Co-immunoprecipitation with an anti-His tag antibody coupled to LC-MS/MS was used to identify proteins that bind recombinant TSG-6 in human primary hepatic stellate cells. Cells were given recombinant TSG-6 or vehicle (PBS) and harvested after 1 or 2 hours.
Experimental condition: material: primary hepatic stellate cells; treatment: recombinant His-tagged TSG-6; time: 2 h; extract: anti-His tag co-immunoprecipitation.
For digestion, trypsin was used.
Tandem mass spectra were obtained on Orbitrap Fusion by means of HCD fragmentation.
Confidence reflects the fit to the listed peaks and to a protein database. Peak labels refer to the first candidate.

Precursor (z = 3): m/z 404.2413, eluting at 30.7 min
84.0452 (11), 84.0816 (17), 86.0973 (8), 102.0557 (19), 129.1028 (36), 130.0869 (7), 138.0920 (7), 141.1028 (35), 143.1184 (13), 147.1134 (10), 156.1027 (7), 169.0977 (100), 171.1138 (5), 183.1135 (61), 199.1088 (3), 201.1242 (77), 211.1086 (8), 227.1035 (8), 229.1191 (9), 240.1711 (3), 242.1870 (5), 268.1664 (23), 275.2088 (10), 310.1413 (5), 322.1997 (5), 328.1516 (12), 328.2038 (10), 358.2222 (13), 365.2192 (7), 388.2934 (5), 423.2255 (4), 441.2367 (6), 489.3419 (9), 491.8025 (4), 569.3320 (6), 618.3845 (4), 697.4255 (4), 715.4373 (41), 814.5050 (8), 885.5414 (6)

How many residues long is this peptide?
A total of 11 residues.

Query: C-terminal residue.
The residue is lysine (K).

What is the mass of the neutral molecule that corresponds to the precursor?
Multiplying (m/z − 1.00728) by 3 gives a neutral mass of 1209.702 Da.

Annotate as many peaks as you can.
mz,ion
147.1134,y1
275.2088,y2
388.2934,y3
489.3419,y4
618.3845,y5
715.4373,y6
358.2222,y6 2+
814.5050,y7
885.5414,y8
491.8025,y9 2+
328.2038,y9 3+
229.1191,b2
129.1028,y1-H2O
130.0869,y1-NH3
697.4255,y6-H2O
211.1086,b2-H2O
102.0557,a1
201.1242,a2
268.1664,internal VPA
310.1413,internal PET-H2O
328.1516,internal PET
365.2192,internal PAVP
441.2367,internal PETL
569.3320,internal PETLK
84.0452,imm E-H2O
84.0816,imm K-NH3
86.0973,imm L/I

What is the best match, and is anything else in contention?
{"EVPAVPETLKK": "99%"}